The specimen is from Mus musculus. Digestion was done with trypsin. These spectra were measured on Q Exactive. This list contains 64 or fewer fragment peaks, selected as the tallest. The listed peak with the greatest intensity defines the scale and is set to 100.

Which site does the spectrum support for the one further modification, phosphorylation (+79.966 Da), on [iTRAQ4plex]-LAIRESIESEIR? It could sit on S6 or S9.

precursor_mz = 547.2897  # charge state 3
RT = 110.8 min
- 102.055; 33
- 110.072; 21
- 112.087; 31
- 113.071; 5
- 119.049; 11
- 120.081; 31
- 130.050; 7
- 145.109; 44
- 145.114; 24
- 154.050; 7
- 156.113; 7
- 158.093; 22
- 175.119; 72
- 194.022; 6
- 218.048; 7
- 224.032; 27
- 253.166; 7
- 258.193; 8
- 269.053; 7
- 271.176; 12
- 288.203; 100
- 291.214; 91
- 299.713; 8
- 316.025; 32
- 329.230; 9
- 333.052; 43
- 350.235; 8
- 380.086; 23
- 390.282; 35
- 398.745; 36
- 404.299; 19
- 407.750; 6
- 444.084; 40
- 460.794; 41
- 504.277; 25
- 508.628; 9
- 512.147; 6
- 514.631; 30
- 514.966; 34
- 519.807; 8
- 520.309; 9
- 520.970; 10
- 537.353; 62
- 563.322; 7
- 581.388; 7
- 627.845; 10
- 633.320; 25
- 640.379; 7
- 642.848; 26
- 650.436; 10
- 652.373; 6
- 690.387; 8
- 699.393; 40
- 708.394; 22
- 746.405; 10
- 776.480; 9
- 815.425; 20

The peptide is [iTRAQ4plex]-LAIRES[Phospho]IESEIR, with the modification on S6. It is S6, and not S9, that fits y4 at 504.277, y5 at 633.320 and y6 at 746.405.

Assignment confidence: 99%
Peak annotations: immonium E 102.055, immonium R-NH3 112.087, cleaved tag 145.109, y1-NH3 158.093, y1 175.119, b1 258.193, y2-NH3 271.176, y2 288.203, b4(2+) 299.713, b2 329.230, b6-H3PO4(2+) 398.745, y4 504.277, parent-H3PO4(3+) 514.631, parent-H3PO4(3+) M+1 514.966, b8-H3PO4(2+) 519.807, b8-H3PO4(2+) M+1 520.309, b9-H3PO4(2+) 563.322, b4-NH3 581.388, b10-H3PO4(2+) 627.845, y5 633.320, y11-H3PO4(2+) 642.848, y6 746.405, y7-H3PO4 815.425